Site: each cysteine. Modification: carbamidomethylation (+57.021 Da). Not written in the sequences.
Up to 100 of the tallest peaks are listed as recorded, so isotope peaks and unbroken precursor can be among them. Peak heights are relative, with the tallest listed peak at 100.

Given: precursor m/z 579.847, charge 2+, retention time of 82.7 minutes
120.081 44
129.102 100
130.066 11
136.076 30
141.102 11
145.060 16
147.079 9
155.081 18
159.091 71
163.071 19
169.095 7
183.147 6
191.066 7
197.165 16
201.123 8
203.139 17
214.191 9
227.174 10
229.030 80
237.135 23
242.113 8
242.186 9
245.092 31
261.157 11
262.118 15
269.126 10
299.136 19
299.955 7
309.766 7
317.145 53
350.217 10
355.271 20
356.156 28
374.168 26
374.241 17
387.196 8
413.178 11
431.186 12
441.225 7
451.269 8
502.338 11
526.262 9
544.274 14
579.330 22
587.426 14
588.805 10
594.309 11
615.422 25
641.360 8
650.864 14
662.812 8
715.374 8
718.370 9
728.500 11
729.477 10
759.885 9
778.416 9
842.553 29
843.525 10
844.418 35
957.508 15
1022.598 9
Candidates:
- KIIFIIGGPGSG, 99%
Modifications: none | Explained intensity: 37% | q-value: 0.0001 | Taxon: Homo sapiens | Residues the ladder does not order: K1-I2, P9-G10, S11-G12
Fragment annotation: Imm-F 120.081, y2-H2O 145.060, y2 163.071, a2 214.191, internal PGS 242.113, b2 242.186, internal GGPG 269.126, y4-H2O 299.136, y4 317.145, b3 355.271, y5-H2O 356.156, y5 374.168, internal IIF 374.241, y6-H2O 413.178, y6 431.186, b4 502.338, y7-H2O 526.262, y7 544.274, a5 587.426, b5 615.422, b6 728.500, b8 842.553

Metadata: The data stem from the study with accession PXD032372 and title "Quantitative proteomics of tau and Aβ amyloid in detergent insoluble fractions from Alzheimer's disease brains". Source species: Homo sapiens. Recorded for this sample: material: frontal cortex; clinical group: Alzheimer's disease. The peptides result from digestion with Lys-N. Note that the data were acquired on Orbitrap Eclipse with HCD fragmentation.